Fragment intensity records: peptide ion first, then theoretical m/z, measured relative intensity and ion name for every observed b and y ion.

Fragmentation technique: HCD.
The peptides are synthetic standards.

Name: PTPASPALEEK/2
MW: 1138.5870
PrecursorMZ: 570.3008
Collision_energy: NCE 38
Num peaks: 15
147.11 13 y1
199.11 55 b2
276.16 18 y2
343.69 6 y6^2
405.20 18 y3
471.25 35 y9^2
518.28 24 y4
521.77 2 y10^2
551.28 2 b6
589.32 10 y5
686.37 100 y6
773.40 84 y7
844.44 57 y8
941.49 91 y9
1042.54 6 y10

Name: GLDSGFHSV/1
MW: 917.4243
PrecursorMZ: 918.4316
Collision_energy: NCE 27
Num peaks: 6
342.18 100 y3
546.27 15 y5
633.30 56 y6
714.32 92 b7
748.33 11 y7
801.35 78 b8

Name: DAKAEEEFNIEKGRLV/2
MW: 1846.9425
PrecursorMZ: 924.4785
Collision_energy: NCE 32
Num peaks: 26
187.07 11 b2
315.17 20 b3
386.20 100 b4
387.27 11 y3
444.29 66 y4
515.25 31 b5
572.39 71 y5
644.29 25 b6
701.43 68 y6
731.88 14 y12^2
767.40 40 y13^2
773.33 20 b7
809.40 25 b14^2
814.51 32 y7
831.45 50 y14^2
865.94 12 b15^2
866.97 63 y15^2
920.40 12 b8
928.56 67 y8
1034.44 11 b9
1075.63 82 y9
1147.53 9 b10
1204.67 71 y10
1333.71 82 y11
1462.75 90 y12
1533.79 100 y13

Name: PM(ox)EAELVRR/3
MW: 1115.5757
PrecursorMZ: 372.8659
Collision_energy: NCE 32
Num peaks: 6
175.12 92 y1
245.10 10 b2
272.19 22 y4^2
372.23 79 y6^2
436.75 100 y7^2
510.27 31 y8^2